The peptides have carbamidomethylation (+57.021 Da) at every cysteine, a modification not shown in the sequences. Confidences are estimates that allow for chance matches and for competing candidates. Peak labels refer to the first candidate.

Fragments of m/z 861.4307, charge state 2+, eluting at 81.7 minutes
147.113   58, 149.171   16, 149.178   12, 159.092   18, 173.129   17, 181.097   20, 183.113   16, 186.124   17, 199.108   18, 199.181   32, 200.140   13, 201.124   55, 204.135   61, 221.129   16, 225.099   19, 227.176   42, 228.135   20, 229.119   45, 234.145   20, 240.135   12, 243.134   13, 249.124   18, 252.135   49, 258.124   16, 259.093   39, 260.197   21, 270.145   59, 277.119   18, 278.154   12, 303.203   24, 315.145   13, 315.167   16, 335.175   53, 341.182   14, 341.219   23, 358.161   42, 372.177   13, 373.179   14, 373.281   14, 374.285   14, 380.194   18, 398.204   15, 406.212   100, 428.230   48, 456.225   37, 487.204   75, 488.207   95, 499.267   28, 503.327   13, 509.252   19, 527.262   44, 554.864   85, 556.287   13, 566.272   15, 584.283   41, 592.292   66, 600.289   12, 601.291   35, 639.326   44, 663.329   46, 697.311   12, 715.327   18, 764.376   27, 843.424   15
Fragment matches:
y1 147.113
y2-H2O 186.124
y2 204.135
b2-H2O 240.135
y3-H2O 315.167
y5-NH3 592.292
b5 601.291
Best hit: KEVEDLDGLNYLEGK
Est. probability: 60%
Precursor neutral mass: 1720.847 Da

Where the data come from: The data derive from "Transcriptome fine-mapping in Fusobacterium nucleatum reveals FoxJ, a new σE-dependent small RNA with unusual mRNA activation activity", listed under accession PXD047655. The sample under study is from Fusobacterium nucleatum subsp. nucleatum ATCC 23726. Experimental condition: strain: ATCC 23726; material: cells; genome: NZ_CP028109.1. Cleaved with trypsin. MS/MS on Orbitrap Fusion, fragmentation by HCD.